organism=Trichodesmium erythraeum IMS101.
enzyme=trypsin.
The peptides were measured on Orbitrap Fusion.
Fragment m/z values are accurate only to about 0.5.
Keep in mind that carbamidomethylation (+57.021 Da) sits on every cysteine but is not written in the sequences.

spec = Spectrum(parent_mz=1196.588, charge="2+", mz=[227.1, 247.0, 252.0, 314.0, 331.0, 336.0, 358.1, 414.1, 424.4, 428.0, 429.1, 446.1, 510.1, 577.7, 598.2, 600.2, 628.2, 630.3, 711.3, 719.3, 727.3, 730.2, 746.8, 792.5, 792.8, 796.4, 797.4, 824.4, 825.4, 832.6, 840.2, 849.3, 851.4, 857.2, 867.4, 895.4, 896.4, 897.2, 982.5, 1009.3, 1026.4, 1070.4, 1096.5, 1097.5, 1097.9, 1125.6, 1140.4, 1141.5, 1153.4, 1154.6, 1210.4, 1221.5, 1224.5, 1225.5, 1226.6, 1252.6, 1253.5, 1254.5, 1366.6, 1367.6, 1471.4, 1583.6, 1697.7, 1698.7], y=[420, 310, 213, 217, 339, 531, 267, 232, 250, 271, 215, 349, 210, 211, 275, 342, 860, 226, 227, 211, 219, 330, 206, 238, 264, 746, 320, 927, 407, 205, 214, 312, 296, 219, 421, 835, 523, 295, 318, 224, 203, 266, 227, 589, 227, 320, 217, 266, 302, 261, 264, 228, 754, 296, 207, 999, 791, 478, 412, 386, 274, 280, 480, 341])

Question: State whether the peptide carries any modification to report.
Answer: No modification to report.

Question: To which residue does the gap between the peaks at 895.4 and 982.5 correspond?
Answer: Spacing 87.1 -> serine (S), residue mass 87.0.

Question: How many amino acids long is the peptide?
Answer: The peptide has 22 residues.

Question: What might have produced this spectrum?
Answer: ILMNRPVASNGVNSEDLMGFLD
Chance of being right: 99%

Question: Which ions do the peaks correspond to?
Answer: 227.1: b2, 247.0: y2, 358.1: b3, 600.2: a5, 628.2: b5, 727.3: b14 2+, 796.4: a7, 824.4: b7, 825.4: b7 isotope, 849.3: b16 2+, 867.4: a8, 895.4: b8, 896.4: b8 isotope, 982.5: b9, 1026.4: y9, 1096.5: b10, 1140.4: y10, 1153.4: b11, 1154.6: b11 isotope, 1221.5: y11-H2O, 1252.6: b12, 1253.5: b12 isotope, 1366.6: b13, 1367.6: b13 isotope, 1697.7: b16, 1698.7: b16 isotope

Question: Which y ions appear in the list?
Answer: y2, y9 and y10.